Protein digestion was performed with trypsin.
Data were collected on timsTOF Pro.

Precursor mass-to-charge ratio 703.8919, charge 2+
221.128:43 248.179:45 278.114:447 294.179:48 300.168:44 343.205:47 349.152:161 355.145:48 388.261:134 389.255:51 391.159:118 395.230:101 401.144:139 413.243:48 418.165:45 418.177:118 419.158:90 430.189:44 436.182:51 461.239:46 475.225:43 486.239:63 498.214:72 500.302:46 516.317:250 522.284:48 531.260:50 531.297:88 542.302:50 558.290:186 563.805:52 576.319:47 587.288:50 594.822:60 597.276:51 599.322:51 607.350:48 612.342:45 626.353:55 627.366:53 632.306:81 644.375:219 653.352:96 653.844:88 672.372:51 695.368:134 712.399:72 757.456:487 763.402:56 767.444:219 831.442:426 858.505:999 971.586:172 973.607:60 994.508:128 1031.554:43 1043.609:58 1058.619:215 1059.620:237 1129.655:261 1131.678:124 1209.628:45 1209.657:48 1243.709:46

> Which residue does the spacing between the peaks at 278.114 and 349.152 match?
A gap of 71.038 fits alanine (A), residue mass 71.037.

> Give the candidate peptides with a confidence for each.
YNASITLQQQLK
Chance of being right: 0.99

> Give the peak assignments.
858.505: y7 | 757.456: y6 | 278.114: b2 | 1129.655: y10 | 516.317: y4 | 1059.620: y9 isotope | 644.375: y5 | 1058.619: y9 | 971.586: y8 | 349.152: b3 | 695.368: precursor-NH3^2 | 388.261: y3 | 418.177: b4-H2O | 419.158: b4-NH3 | 632.306: b6-H2O | 763.402: b7 | 436.182: b4 | 531.260: b5-H2O | 1243.709: y11